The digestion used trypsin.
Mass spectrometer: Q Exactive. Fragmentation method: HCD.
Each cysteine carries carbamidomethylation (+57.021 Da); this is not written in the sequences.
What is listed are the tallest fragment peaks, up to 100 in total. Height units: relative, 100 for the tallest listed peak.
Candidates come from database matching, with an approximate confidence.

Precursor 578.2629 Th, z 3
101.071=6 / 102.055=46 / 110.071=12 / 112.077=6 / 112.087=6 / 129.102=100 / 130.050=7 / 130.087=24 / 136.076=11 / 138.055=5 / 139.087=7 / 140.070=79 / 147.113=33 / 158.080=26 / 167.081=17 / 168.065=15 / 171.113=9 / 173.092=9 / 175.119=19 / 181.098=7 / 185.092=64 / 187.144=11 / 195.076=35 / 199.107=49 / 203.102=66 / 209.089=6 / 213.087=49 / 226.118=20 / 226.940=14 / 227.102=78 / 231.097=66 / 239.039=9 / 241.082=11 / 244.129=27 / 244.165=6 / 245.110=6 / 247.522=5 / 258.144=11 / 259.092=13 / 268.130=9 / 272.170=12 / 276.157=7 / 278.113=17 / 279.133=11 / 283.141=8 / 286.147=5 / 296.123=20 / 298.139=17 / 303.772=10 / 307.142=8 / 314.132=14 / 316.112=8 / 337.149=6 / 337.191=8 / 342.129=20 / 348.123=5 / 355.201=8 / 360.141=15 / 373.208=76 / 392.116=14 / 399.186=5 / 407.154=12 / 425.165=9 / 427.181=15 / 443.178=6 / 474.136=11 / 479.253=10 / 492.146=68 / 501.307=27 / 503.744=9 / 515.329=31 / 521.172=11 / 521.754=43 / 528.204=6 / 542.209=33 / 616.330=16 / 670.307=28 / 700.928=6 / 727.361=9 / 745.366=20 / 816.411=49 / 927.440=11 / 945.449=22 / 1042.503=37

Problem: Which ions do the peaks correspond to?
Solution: 147.113 y1 +K | 276.157 y2 +E | 373.208 y3 +P | 501.307 y4 +K | 616.330 y5 +D | 745.366 y6 +E | 816.411 y7 +A | 945.449 y8 +E | 1042.503 y9 +P | 521.754 y9 2+ | 231.097 b2 +ET | 129.102 y1-H2O | 130.087 y1-NH3 | 258.144 y2-H2O | 355.201 y3-H2O | 727.361 y6-H2O | 927.440 y8-H2O | 213.087 b2-H2O | 314.132 b3-H2O | 443.178 b4-H2O | 102.055 a1 | 203.102 a2 | 298.139 int PEA | 316.112 int AED | 342.129 int TEE-H2O | 360.141 int TEE | 399.186 int TPEA | 427.181 int PEAE | 542.209 int PEAED | 670.307 int PEAEDK

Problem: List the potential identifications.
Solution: ETTEETPEAEDKPEK
Match confidence: confident, 99%
Lower-ranked matches: -

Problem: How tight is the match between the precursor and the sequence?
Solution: The deviation from the calculated m/z of 578.2635 is -1.0 ppm.

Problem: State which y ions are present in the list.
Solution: y1, y2, y3, y4, y5, y6, y7, y8 and y9.